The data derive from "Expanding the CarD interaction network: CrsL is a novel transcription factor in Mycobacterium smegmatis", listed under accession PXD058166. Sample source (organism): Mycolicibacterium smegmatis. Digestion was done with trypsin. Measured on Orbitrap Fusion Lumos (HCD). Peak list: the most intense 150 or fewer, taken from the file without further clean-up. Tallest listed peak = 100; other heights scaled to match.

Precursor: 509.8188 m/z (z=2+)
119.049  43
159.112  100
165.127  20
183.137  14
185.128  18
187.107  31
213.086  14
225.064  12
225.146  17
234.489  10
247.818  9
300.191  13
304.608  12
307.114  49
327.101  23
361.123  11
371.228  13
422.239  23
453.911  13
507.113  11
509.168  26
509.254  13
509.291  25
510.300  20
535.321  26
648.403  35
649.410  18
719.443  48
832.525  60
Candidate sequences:
- SVIAILGAFK (confidence 0.99)
Modified residues: none; Formula: C49H83N11O12; Monoisotopic mass: 1017.6223 Da; Share of listed intensity explained: 53%
Ion assignments: 159.112 a2+, 832.525 y8+, 719.443 y7+, 648.403 y6+, 187.107 b2+, 535.321 y5+, 422.239 y4+, 185.128 internal-IA, 649.410 y6+ 13C, 371.228 b4+, 300.191 b3+